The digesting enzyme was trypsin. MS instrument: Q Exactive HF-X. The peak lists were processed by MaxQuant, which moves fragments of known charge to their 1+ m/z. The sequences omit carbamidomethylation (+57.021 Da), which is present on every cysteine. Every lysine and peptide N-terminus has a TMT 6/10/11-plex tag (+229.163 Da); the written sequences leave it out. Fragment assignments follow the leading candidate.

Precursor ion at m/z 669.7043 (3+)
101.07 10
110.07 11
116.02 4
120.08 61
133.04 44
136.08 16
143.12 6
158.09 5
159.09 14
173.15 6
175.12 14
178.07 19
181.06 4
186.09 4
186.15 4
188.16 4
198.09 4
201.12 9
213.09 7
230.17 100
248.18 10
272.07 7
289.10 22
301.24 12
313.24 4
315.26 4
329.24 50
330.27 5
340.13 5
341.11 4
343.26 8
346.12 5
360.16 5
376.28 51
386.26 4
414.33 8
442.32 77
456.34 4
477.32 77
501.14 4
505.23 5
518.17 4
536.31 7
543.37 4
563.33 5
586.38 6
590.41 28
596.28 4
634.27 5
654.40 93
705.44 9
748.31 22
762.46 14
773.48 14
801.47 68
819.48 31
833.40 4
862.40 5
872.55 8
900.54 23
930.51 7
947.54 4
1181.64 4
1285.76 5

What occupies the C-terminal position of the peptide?
The residue is lysine (K).

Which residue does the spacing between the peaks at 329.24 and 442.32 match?
That is a gap of 113.08, so it matches leucine or isoleucine (L/I) (residue mass 113.08).

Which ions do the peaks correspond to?
imm(Q) = 101.07; imm(F) = 120.08; imm(C(cam)) = 133.04; internal QG-CO = 158.09; internal QG = 186.09; internal PD = 213.09; tag ion = 230.17; internal CQ = 289.10; a1 = 301.24; b1 = 329.24; internal CQG = 346.12; internal PDF = 360.16; y1 = 376.28; a2 = 414.33; b2 = 442.32; y2 = 477.32; y3 = 590.41; b4 = 654.40; y4 = 705.44; y5 = 762.46; a5 = 773.48; b5 = 801.47; y6 = 819.48; a6 = 872.55; b6 = 900.54; y7-NH3 = 930.51; y7 = 947.54

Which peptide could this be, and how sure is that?
* VIPDFVCQGGDITK (confidence 99%)

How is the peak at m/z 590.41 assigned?
Identity of m/z 590.41: y3 - the last 3 residues (ITK), charge 1+.

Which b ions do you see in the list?
b1, b2, b4, b5 and b6.